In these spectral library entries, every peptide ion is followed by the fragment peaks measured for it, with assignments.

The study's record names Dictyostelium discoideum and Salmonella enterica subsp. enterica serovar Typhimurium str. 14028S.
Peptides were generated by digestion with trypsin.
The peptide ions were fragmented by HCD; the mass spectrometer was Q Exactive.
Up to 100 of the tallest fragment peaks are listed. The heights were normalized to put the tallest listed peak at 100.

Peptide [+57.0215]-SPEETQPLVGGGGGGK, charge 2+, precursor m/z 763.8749
101.0713[2] = imm. Q,
102.0549[3] = imm. E,
117.0659[10] = a1+,
120.9156[2],
129.1019[10] = y1-H2O+,
130.0504[2],
136.0753[2],
147.1127[4] = y1+,
169.0970[10],
171.1127[10],
173.0916[4],
175.1201[2],
176.0185[2],
178.0529[4],
181.5214[2],
184.0720[2],
197.0916[2],
199.1073[21] = internal-PE-CO,
200.1030[8],
201.0868[8],
201.7323[2],
214.1183[10] = a2+,
224.1025[3] = b2-H2O+,
225.0867[10],
227.1021[5] = internal-PE,
228.0979[3],
230.1112[2] = internal-TQ,
242.1132[19] = b2+,
245.5723[2],
246.1088[4],
291.9602[9],
305.7645[2],
307.9687[2],
309.9691[2],
318.1749[3] = y4+,
326.2020[2],
338.1810[3],
355.0464[3],
356.1442[8] = internal-PEE,
365.2176[2],
375.1946[3] = y5+,
414.2337[3],
414.7351[4],
432.2162[8] = y6+,
442.2449[2],
442.7469[12],
455.1760[4],
457.1932[3] = internal-PEET,
472.2004[3] = a4+,
474.2193[2],
483.1712[4],
487.2869[3],
489.2408[52] = y7+,
500.1964[17] = b4+,
537.2497[3],
538.2209[3],
541.3000[3],
541.7953[10],
556.2181[2],
581.2630[3],
583.2349[14] = b5-H2O+,
585.2492[3] = internal-PEETQ,
588.3112[15] = y8+,
592.3240[3],
600.2595[3],
601.2437[10] = b5+,
618.2719[4],
640.8415[3],
684.2786[3],
685.3887[2],
686.3892[4],
691.8468[8] = y15++,
692.3434[9] = y15++ 13C,
699.4397[4],
701.3927[3] = y9+,
711.2838[4] = b6-H2O+,
712.2609[2],
729.2981[8] = b6+,
741.3600[3],
742.3761[2],
798.4438[100] = y10+,
803.0109[3],
826.3638[8] = b7+,
883.4829[8],
884.4928[14],
905.5492[2],
909.4762[15] = y11-NH3+,
926.4916[8] = y11+,
939.4453[3] = b8+,
1027.5546[16] = y12+,
1081.5770[3],
1082.5741[11],
1102.5751[4],
1138.5872[4] = y13-H2O+,
1156.5901[13] = y13+,
1280.6721[8],
1285.6123[10],
1286.6349[4]
Posterior probability: 0.85

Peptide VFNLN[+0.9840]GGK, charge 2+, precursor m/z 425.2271
110.0715[2],
111.0438[1],
120.0808[100] = imm. F,
120.0899[1],
129.1021[15] = y1-H2O+,
130.0860[4] = y1-NH3+,
136.0753[8],
141.1017[1],
143.1175[1],
147.1125[8] = y1+,
171.1487[1],
175.1187[4],
183.1125[1],
186.1235[3] = y2-H2O+,
197.1284[1],
199.1434[1],
200.0489[2],
200.1386[7] = internal-NL-CO,
204.1342[8] = y2+,
217.0963[1],
219.1318[1],
219.1487[76] = a2+,
228.1340[4] = internal-NL,
247.1435[15] = b2+,
261.1273[1],
261.1551[39] = y3+,
262.1179[11] = internal-FN,
273.0469[1],
279.1333[9],
330.1776[1],
341.1442[1],
358.1707[9] = y4-H2O+,
359.1534[5] = y4-NH3+,
361.1867[5] = b3+,
367.1795[1] = y7-NH3++,
375.6913[1] = y7++,
376.1817[66] = y4+,
385.1273[1],
401.9274[1],
438.2682[3],
454.1508[4],
464.1907[2],
471.2570[5],
472.1602[1],
472.2531[2],
489.2665[23] = y5+,
499.2498[3],
535.2275[2],
552.2397[1],
568.2703[4],
585.2979[4],
586.2830[14] = y6-NH3+,
586.3696[1],
603.3085[56] = y6+,
614.2744[1],
732.3617[3],
733.3531[6] = y7-NH3+,
750.3756[34] = y7+
Posterior probability: 0.99